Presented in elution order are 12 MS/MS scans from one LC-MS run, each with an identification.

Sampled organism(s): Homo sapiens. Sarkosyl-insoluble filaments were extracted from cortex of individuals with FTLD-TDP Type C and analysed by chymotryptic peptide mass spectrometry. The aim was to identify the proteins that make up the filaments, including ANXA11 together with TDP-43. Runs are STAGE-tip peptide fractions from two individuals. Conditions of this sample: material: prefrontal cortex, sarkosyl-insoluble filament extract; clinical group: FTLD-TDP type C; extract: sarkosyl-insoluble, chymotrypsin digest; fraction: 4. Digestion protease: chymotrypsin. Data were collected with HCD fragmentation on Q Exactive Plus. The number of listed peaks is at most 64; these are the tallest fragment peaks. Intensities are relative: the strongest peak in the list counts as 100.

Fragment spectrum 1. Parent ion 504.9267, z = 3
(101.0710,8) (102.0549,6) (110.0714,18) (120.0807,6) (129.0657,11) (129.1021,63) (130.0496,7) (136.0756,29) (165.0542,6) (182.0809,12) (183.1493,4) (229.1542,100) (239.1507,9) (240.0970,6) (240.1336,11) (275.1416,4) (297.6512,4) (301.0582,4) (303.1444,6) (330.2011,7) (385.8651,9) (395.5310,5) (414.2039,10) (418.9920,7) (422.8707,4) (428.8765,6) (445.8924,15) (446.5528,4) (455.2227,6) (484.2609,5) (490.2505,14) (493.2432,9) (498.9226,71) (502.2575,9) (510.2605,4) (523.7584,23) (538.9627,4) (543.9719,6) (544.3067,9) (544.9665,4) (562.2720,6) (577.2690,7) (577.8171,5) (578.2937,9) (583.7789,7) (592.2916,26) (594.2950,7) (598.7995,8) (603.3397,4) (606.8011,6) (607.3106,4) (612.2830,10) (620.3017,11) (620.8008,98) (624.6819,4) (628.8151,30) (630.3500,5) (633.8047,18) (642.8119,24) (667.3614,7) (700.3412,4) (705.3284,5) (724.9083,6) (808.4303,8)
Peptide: YREGAQANRHTPL
Probability: 90%
Modifications: none
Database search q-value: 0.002
Order not fixed by the main ion series: Y1-A5, A7-R9, P12-L13
Labelled peaks: 101.07 [imm. Q] | 102.05 [imm. E] | 110.07 [imm. H] | 129.07 [internal GA] | 136.08 [imm. Y] | 229.15 [y2] | 303.14 [b2-17] | 330.20 [y3] | 498.92 [parent-18^3] | 523.76 [b9^2] | 577.27 [b5] | 583.78 [b10-17^2] | 592.29 [b10^2] | 633.80 [b11-18^2] | 642.81 [b11^2] | 705.33 [b6]

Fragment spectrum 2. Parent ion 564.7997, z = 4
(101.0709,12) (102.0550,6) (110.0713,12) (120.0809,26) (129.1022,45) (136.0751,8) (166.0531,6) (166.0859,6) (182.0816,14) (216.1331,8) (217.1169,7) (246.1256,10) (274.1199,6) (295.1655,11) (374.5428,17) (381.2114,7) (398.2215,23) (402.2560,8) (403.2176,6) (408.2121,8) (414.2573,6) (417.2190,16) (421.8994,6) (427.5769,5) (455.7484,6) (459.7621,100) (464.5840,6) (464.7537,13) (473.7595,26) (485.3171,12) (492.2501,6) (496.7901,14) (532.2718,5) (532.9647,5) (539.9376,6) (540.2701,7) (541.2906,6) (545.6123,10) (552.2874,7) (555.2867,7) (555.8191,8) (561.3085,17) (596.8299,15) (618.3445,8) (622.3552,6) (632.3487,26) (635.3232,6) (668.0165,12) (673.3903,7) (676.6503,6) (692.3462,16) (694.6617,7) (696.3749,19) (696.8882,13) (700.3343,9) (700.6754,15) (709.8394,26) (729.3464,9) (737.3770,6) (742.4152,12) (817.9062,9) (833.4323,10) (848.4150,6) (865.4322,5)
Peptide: IRKRTAEHEAAQQDLQSKF
Probability: 99%
Modifications: none
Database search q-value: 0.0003
Order not fixed by the main ion series: I1-H8, L15-Q16, S17-K18
Labelled peaks: 101.07 [imm. Q] | 102.06 [imm. E] | 110.07 [imm. H] | 120.08 [imm. F] | 166.09 [y1] | 374.54 [b9^3] | 381.21 [y3] | 398.22 [b10^3] | 421.90 [b11^3] | 464.58 [b12^3] | 492.25 [y4-17] | 496.79 [b8^2] | 545.61 [b14^3] | 561.31 [b9^2] | 596.83 [b10^2] | 622.36 [y5] | 632.35 [b11^2] | 692.35 [y12-18^2] | 696.37 [b12^2] | 737.38 [y6] | 817.91 [b14^2] | 848.42 [y7-17] | 865.43 [y7]

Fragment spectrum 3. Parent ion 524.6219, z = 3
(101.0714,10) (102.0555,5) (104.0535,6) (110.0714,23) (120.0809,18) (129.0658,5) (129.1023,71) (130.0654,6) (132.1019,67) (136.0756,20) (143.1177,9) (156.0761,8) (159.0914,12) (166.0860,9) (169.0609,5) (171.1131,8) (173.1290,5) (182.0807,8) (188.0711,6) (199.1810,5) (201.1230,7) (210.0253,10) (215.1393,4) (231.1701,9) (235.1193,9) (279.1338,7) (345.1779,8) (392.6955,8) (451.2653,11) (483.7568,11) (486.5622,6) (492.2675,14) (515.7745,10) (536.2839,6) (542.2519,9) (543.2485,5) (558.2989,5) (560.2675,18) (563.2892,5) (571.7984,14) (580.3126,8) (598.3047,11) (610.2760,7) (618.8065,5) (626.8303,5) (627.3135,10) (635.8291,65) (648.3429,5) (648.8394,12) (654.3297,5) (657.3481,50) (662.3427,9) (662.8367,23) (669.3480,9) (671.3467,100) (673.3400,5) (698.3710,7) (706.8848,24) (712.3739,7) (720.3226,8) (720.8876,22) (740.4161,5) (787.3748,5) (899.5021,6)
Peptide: KTDNTLNQRAQAVL
Probability: 99%
Modifications: none
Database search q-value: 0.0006
Order not fixed by the main ion series: K1-D3, N4-T5, N7-R9
Labelled peaks: 101.07 [imm. Q] | 132.10 [y1] | 143.12 [internal AV-28] | 171.11 [internal AV] | 215.14 [internal TL] | 231.17 [y2] | 345.18 [b3] | 536.28 [b9^2] | 542.25 [b5-18] | 560.27 [b5] | 563.29 [b10-17^2] | 571.80 [b10^2] | 626.83 [b11-18^2] | 627.31 [b11-17^2] | 635.83 [b11^2] | 662.34 [b12-18^2] | 662.84 [b12-17^2] | 671.35 [b12^2] | 712.37 [b13-17^2] | 720.89 [b13^2] | 899.50 [y8]

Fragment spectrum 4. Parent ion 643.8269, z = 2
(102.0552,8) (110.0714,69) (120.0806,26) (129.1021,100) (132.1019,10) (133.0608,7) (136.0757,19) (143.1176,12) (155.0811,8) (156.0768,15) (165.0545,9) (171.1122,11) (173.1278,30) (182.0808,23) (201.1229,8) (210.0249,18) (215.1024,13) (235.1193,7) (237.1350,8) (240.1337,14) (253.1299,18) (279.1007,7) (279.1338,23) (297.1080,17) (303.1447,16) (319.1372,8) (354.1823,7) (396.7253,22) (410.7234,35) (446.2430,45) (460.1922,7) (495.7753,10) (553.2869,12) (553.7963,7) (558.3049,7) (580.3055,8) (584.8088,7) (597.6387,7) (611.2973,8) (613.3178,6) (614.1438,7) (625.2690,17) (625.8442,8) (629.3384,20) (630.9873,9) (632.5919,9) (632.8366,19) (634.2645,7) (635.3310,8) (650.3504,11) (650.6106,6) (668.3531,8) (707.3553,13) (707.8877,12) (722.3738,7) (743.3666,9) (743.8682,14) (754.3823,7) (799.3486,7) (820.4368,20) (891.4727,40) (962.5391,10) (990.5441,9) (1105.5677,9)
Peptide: HRVAGEGLAVDY
Probability: 90%
Modifications: none
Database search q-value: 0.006
Order not fixed by the main ion series: H1-G7
Labelled peaks: 102.06 [imm. E] | 110.07 [imm. H] | 136.08 [imm. Y] | 182.08 [y1] | 279.10 [y2-18] | 297.11 [y2] | 354.18 [b7^2] | 410.72 [b8^2] | 446.24 [b9^2] | 495.78 [b10^2] | 553.29 [b11^2] | 580.31 [y5] | 707.36 [b7] | 820.44 [b8] | 891.47 [b9] | 990.54 [b10] | 1105.57 [b11]

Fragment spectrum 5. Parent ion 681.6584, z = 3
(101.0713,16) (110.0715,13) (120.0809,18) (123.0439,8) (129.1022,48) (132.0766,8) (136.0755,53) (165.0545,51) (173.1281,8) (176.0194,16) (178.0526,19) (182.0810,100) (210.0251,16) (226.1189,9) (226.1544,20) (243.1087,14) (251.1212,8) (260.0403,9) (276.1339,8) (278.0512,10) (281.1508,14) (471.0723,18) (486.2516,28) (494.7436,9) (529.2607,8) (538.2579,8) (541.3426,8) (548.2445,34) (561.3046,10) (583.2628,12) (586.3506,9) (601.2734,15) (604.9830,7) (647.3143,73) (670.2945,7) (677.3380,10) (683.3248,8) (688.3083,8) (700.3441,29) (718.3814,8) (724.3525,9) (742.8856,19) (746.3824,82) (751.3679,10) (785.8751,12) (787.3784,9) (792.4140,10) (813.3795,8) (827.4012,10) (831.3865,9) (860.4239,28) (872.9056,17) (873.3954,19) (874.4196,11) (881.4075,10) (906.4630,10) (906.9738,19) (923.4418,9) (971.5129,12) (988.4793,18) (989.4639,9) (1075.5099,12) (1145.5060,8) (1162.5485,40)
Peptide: RFEDVVNQSSPKNC[+57.0215]TVY
Probability: 99%
Modifications: carbamidomethylation on C14
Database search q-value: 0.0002
Order not fixed by the main ion series: R1-D4, P11-N13
Labelled peaks: 101.07 [imm. Q] | 120.08 [imm. F] | 136.08 [imm. Y] | 182.08 [y1] | 226.15 [internal PK] | 243.11 [internal NQ] | 281.15 [y2] | 494.74 [b8^2] | 529.26 [b9-18^2] | 538.26 [b9^2] | 548.24 [b4] | 583.26 [y10-18^2] | 601.27 [internal PKNC[+57.0215]T] | 647.31 [b5] | 700.34 [internal PKNC[+57.0215]TV] | 718.38 [a6] | 746.38 [b6] | 751.37 [b13^2] | 831.39 [b14^2] | 860.42 [b7] | 872.91 [b15-18^2] | 873.40 [b15-17^2] | 881.41 [y7] | 988.48 [b8] | 1075.51 [b9] | 1145.51 [b10-17] | 1162.55 [b10]

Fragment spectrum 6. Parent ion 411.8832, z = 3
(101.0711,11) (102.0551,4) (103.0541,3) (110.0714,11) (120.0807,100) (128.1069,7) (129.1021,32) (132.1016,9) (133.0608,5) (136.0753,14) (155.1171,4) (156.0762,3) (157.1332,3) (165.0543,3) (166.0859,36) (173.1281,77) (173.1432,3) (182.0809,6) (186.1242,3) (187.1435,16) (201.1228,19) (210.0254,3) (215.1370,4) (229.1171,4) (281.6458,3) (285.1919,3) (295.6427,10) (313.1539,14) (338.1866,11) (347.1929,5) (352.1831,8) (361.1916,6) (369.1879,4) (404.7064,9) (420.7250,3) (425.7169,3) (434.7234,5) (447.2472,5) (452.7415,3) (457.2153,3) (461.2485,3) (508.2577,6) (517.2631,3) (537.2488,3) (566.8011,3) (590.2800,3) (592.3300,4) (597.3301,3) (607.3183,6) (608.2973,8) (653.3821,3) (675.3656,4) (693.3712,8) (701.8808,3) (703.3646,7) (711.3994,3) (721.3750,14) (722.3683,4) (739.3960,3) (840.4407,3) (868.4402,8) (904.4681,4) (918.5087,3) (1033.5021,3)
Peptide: TVEGGHRAIFF
Probability: 99%
Modifications: none
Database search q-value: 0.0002
Order not fixed by the main ion series: G4-H6
Labelled peaks: 102.06 [imm. E] | 110.07 [imm. H] | 120.08 [imm. F] | 166.09 [y1] | 173.13 [a2] | 201.12 [b2] | 229.12 [internal VE] | 313.15 [y2] | 369.19 [b7^2] | 404.71 [b8^2] | 452.74 [y8^2] | 461.25 [b9^2] | 508.26 [y9-18^2] | 517.26 [y9^2] | 566.80 [y10^2] | 653.38 [y5] | 904.47 [y8]

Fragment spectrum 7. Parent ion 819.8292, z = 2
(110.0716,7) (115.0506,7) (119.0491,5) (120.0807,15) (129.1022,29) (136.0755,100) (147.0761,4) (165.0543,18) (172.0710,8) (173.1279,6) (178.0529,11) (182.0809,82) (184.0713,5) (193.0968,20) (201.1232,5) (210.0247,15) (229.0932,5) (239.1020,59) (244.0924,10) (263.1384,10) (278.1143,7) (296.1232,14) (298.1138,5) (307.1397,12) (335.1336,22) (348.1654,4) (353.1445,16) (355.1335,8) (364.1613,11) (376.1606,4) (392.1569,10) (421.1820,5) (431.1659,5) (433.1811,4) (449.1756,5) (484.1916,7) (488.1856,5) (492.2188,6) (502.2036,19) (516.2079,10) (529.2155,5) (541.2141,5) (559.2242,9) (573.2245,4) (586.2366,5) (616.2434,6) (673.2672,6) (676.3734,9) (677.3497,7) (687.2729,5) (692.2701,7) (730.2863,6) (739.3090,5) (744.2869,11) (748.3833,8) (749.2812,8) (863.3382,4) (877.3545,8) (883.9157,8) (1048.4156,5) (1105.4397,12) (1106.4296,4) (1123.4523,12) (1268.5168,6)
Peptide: GSGGGGFGGGGFGGGGYGGGY
Probability: 90%
Modifications: none
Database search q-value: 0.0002
Order not fixed by the main ion series: G1-F12
Labelled peaks: 115.05 [internal GG] | 120.08 [imm. F] | 136.08 [imm. Y] | 172.07 [internal GGG] | 182.08 [y1] | 184.07 [b3-18] | 229.09 [internal GGGG] | 239.10 [y2] | 278.11 [y3-18] | 296.12 [y3] | 298.11 [b5-18] | 335.13 [y4-18] | 353.14 [y4] | 355.13 [b6-18] | 502.20 [b7-18] | 516.21 [y5] | 559.22 [b8-18] | 573.22 [y6] | 616.24 [b9-18] | 673.27 [b10-18] | 687.27 [y8] | 730.29 [b11-18] | 744.29 [y9] | 877.35 [b12-18] | 1048.42 [b15-18] | 1105.44 [b16-18] | 1123.45 [b16]

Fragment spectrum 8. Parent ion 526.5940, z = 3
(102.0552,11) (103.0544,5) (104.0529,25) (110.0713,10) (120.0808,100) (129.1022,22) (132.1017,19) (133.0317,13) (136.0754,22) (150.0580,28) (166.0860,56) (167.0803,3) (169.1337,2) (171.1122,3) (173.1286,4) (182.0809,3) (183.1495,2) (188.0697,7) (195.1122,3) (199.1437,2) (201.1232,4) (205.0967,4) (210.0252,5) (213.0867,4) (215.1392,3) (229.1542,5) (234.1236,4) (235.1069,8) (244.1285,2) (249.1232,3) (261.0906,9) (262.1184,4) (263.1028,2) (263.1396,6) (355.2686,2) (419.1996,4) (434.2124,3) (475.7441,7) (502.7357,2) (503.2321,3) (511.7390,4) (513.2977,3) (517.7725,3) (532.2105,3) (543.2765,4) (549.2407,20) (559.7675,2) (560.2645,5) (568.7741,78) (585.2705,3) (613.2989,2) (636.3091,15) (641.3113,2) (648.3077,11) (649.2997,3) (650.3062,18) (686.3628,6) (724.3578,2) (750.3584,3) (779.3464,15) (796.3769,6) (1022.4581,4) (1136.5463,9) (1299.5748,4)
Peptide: ADLSHNRLNDYIF
Probability: 90%
Modifications: none
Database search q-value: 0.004
Order not fixed by the main ion series: A1-D10
Labelled peaks: 110.07 [imm. H] | 120.08 [imm. F] | 136.08 [imm. Y] | 166.09 [y1] | 173.13 [internal LS-28] | 201.12 [internal LS] | 559.77 [b10-18^2] | 560.26 [b10-17^2] | 568.77 [b10^2] | 641.31 [b11-18^2] | 650.31 [b11^2] | 1136.55 [b10]

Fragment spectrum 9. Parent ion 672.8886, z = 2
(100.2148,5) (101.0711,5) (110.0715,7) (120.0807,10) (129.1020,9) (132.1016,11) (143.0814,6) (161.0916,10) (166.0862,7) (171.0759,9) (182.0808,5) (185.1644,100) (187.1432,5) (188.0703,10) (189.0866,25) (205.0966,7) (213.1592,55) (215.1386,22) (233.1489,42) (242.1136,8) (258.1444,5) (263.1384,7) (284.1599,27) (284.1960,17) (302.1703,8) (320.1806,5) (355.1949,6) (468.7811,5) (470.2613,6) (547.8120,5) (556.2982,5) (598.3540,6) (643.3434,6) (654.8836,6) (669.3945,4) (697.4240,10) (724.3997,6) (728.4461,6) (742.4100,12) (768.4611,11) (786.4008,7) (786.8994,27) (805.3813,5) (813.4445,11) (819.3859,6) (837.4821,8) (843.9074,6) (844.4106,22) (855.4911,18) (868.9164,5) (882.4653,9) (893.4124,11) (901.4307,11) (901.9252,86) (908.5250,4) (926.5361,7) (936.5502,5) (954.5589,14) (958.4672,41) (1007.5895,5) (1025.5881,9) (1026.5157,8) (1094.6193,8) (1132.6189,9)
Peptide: VLAADKVASVASTL
Probability: 99%
Modifications: none
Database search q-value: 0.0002
Order not fixed by the main ion series: V1-L2, A4-D5
Labelled peaks: 132.10 [y1] | 143.08 [internal AA] | 161.09 [internal ST-28] | 171.08 [internal ST-18] | 185.16 [a2] | 189.09 [internal ST] | 213.16 [b2] | 215.14 [y2-18] | 233.15 [y2] | 258.14 [internal VAS] | 284.20 [b3] | 302.17 [y3-18] | 320.18 [y3] | 468.78 [b10-18^2] | 470.26 [b5] | 547.81 [b12-18^2] | 598.35 [b6] | 697.42 [b7] | 768.46 [b8] | 837.48 [b9-18] | 855.49 [b9] | 936.55 [b10-18] | 954.56 [b10] | 1007.59 [b11-18] | 1025.59 [b11] | 1094.62 [b12-18] | 1132.62 [y12]

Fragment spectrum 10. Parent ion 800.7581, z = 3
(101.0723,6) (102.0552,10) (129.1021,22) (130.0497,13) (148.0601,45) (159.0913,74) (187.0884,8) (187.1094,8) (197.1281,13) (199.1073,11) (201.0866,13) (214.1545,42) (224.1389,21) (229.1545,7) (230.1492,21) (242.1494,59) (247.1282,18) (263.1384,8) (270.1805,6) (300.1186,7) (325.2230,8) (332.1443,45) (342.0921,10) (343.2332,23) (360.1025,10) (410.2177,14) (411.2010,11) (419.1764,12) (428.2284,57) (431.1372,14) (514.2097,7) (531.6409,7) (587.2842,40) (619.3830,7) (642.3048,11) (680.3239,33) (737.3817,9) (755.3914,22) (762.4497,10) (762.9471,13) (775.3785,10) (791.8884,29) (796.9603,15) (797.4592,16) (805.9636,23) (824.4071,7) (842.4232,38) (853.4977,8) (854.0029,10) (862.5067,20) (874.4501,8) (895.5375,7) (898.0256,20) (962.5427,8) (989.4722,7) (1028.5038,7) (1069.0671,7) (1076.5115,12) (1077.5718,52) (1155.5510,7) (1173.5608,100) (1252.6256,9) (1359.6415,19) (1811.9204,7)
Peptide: TKLPTISQRIVSAQSLAEDDVE
Probability: 90%
Modifications: none
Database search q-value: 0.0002
Order not fixed by the main ion series: T1-K2, P4-V11, S12-Q14
Labelled peaks: 102.06 [imm. E] | 130.05 [y1-18] | 148.06 [y1] | 230.15 [b2] | 247.13 [y2] | 325.22 [b3-18] | 342.09 [internal EDD-18] | 343.23 [b3] | 360.10 [internal EDD] | 431.14 [internal AEDD] | 619.38 [b11^2] | 762.45 [b14^2] | 762.95 [b14^2 iso1] | 796.96 [b15-18^2] | 797.46 [b15-18^2 iso1] | 805.96 [b15^2] | 853.50 [b16-18^2] | 854.00 [b16-18^2 iso1] | 862.51 [b16^2] | 898.03 [b17^2] | 962.54 [b18^2] | 1069.07 [b20-17^2] | 1077.57 [b20^2]

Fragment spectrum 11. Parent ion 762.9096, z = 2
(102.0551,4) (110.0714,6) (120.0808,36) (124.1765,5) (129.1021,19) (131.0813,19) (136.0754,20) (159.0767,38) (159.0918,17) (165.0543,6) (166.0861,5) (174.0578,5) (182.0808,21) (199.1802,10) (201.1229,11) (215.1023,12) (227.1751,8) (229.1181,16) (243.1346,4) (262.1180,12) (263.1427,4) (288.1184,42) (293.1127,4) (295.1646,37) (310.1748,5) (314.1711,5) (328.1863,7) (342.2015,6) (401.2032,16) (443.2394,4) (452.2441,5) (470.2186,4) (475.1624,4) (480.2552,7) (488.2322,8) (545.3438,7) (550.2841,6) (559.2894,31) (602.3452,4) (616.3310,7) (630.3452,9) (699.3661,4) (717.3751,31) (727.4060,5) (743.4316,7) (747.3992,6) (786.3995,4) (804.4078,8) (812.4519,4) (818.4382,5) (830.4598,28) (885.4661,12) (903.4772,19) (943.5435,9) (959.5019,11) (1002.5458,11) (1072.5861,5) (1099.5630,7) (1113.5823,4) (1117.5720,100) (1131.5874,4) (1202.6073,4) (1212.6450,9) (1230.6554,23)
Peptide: SAELSKTSVVDLLY
Probability: 99%
Modifications: none
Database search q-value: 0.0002
Order not fixed by the main ion series: S1-A2
Labelled peaks: 102.06 [imm. E] | 131.08 [a2] | 136.08 [imm. Y] | 159.08 [b2] | 182.08 [y1] | 199.18 [internal LL-28] | 201.12 [internal LS] | 215.10 [internal VD] | 227.18 [internal LL] | 229.12 [internal DL] | 243.13 [internal EL] | 288.12 [b3] | 295.16 [y2] | 314.17 [internal AEL] | 328.19 [internal VDL] | 342.20 [internal DLL] | 401.20 [b4] | 443.24 [b9-18^2] | 452.24 [b9^2] | 470.22 [b5-18] | 488.23 [b5] | 550.28 [b11-18^2] | 559.29 [b11^2] | 616.33 [b6] | 699.37 [b7-18] | 717.38 [b7] | 786.40 [b8-18] | 804.41 [b8] | 885.47 [b9-18] | 903.48 [b9] | 1002.55 [b10] | 1099.56 [b11-18] | 1117.57 [b11] | 1212.65 [b12-18] | 1230.66 [b12]

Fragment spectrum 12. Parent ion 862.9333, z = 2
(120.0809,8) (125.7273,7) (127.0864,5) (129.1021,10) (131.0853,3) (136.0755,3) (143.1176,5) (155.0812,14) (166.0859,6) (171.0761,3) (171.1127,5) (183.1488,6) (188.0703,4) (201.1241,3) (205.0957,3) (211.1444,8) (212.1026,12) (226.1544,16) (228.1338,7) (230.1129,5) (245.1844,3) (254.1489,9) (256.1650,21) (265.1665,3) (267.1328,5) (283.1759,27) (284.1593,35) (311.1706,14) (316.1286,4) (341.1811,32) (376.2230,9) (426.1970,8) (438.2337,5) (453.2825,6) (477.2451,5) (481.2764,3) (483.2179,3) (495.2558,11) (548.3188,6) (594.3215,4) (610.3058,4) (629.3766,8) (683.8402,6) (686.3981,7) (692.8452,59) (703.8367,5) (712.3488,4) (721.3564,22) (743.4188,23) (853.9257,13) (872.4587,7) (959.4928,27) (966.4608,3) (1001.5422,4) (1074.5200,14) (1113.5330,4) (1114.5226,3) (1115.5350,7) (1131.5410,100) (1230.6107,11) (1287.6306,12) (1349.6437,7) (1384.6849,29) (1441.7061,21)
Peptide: [+42.0106]-AGLGPGVGDSEGGPRPLF
Probability: 99%
Modifications: acetylation on the N-terminus
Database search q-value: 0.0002
Order not fixed by the main ion series: A1-G2, P14-R15, P16-L17
Labelled peaks: 120.08 [imm. F] | 127.09 [internal GP-28] | 143.12 [internal GL-28] | 155.08 [internal GP] | 166.09 [y1] | 171.08 [b2] | 171.11 [internal GL] | 183.15 [internal PL-28] | 211.14 [internal PL] | 212.10 [internal GPG] | 228.13 [internal GLG] | 254.15 [internal PGV] | 256.17 [a3] | 284.16 [b3] | 311.17 [internal GPGV] | 341.18 [b4] | 376.22 [y3] | 426.20 [internal PGVGD] | 438.23 [b5] | 477.25 [b6-18] | 495.26 [b6] | 594.32 [b7] | 629.38 [y5] | 683.84 [y14-18^2] | 686.40 [y6] | 692.85 [y14^2] | 712.35 [y15-18^2] | 721.36 [y15^2] | 743.42 [y7] | 853.93 [parent-18^2] | 872.46 [y8] | 959.49 [y9] | 1074.52 [y10] | 1113.53 [y11-18] | 1114.52 [y11-17] | 1131.54 [y11] | 1230.61 [y12] | 1287.63 [y13] | 1349.64 [b15] | 1384.68 [y14] | 1441.71 [y15]